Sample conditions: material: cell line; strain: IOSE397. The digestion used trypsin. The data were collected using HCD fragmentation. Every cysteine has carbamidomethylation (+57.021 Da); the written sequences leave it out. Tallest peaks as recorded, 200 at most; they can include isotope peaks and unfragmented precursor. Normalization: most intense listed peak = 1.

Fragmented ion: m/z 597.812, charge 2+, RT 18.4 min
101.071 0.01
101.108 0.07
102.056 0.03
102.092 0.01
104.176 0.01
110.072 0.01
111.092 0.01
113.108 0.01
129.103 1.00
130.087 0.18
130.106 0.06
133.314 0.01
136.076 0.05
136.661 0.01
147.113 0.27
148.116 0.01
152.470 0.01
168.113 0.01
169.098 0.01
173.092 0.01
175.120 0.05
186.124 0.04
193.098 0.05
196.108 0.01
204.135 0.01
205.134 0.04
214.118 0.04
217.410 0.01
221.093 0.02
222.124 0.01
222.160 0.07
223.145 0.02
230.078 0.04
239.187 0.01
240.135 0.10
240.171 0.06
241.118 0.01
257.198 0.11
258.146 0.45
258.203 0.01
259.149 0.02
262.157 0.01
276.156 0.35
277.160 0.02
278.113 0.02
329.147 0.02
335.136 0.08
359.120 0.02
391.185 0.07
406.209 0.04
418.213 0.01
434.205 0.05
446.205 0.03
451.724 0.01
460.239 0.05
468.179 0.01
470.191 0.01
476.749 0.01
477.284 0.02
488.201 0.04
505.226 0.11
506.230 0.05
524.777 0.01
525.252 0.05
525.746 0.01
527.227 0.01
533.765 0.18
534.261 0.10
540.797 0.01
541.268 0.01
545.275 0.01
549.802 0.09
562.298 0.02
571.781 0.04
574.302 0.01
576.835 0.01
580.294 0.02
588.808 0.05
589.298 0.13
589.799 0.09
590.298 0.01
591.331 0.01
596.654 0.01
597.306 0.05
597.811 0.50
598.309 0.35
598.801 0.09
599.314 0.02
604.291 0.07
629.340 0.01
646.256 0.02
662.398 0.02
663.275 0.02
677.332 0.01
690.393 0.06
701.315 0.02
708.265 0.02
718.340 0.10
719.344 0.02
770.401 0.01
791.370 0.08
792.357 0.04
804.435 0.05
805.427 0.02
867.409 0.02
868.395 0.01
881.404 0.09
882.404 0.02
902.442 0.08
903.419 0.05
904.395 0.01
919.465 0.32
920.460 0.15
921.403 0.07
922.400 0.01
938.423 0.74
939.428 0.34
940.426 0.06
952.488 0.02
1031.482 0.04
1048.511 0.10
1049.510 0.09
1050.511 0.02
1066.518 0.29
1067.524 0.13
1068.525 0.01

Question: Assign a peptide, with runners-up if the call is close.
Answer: KKGYNVNDEK (99%)

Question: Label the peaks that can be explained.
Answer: 101.108 (a1) | 102.056 (E immonium) | 129.103 (y1-H2O) | 130.087 (y1-NH3) | 130.106 (y1-H2O M+1) | 136.076 (Y immonium) | 147.113 (y1) | 148.116 (y1 M+1) | 186.124 (internal KG) | 193.098 (internal GY-CO) | 214.118 (internal NV) | 221.093 (internal GY) | 230.078 (internal ND) | 239.187 (b2-H2O) | 240.171 (b2-NH3) | 257.198 (b2) | 258.146 (y2-H2O) | 258.203 (b2 M+1) | 259.149 (y2-H2O M+1) | 276.156 (y2) | 277.160 (y2 M+1) | 278.113 (internal YN) | 329.147 (internal VND) | 335.136 (internal GYN) | 359.120 (internal NDE) | 391.185 (y3) | 434.205 (internal GYNV) | 451.724 (b8-NH3²⁺) | 460.239 (b8²⁺) | 477.284 (b4) | 488.201 (y4-NH3) | 505.226 (y4) | 506.230 (y4 M+1) | 525.252 (y9-NH3²⁺) | 533.765 (y9²⁺) | 574.302 (b5-NH3) | 588.808 (precursor-H2O²⁺) | 589.298 (precursor-NH3²⁺) | 589.799 (precursor-NH3²⁺ M+1) | 590.298 (precursor-NH3²⁺ M+2) | 591.331 (b5) | 597.811 (precursor²⁺) | 598.309 (precursor²⁺ M+1) | 604.291 (y5) | 662.398 (a6) | 690.393 (b6) | 701.315 (y6-NH3) | 718.340 (y6) | 719.344 (y6 M+1) | 804.435 (b7) | 881.404 (y7) | 882.404 (y7 M+1) | 902.442 (b8-NH3) | 919.465 (b8) | 920.460 (b8 M+1) | 921.403 (y8-NH3) | 922.400 (y8-NH3 M+1) | 938.423 (y8) | 939.428 (y8 M+1) | 940.426 (y8 M+2) | 1031.482 (b9-NH3) | 1048.511 (b9) | 1049.510 (b9 M+1) | 1050.511 (b9 M+2) | 1066.518 (y9) | 1067.524 (y9 M+1) | 1068.525 (y9 M+2)

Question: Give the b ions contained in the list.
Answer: b2, b4, b5, b6, b7, b8 and b9.

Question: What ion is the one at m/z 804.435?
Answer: What appears at m/z 804.435 is b7, namely the first 7 residues (KKGYNVN), charge 1+.